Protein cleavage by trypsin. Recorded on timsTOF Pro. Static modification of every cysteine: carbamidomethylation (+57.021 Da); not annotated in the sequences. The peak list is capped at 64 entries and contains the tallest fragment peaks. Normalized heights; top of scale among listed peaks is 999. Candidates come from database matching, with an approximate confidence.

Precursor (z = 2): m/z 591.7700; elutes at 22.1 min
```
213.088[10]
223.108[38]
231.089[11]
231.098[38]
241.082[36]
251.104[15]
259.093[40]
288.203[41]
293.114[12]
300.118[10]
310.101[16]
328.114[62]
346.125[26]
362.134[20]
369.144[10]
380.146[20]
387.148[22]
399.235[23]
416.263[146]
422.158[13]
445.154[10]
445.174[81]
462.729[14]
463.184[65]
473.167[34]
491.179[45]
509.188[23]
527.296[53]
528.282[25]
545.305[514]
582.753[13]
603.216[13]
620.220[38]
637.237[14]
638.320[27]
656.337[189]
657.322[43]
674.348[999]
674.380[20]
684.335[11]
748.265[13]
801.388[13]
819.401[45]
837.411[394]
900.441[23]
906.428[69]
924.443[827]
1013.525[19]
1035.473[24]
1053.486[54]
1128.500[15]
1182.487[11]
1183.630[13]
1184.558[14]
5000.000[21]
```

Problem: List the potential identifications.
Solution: EESYEEQIR (99%)

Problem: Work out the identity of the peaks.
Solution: 674.348 y5, 924.443 y7, 545.305 y4, 837.411 y6, 656.337 y5-H2O, 416.263 y3, 906.428 y7-H2O, 328.114 b3-H2O, 1053.486 y8, 527.296 y4-H2O, 819.401 y6-H2O, 491.179 b4-H2O, 657.322 y5-NH3, 288.203 y2, 259.093 b2, 231.098 a2, 620.220 b5-H2O, 223.108 int. SY-CO, 241.082 b2-H2O, 346.125 b3, 528.282 y4-NH3, 1035.473 y8-H2O, 399.235 y3-NH3, 509.188 b4, 387.148 int. EEQ, 380.146 int. ESY, 362.134 int. ESY-H2O, 251.104 int. SY, 462.729 y7(2+), 422.158 int. YEE, 293.114 int. YE, 369.144 int. EEQ-H2O

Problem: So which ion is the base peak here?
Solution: The ion observed at m/z 674.348 is y5. It represents the last 5 residues (EEQIR), charge 1+.

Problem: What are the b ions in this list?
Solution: b2, b3 and b4.

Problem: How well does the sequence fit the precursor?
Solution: Against the calculated m/z of 591.7673, the error is +4.6 ppm.

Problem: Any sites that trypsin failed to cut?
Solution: None.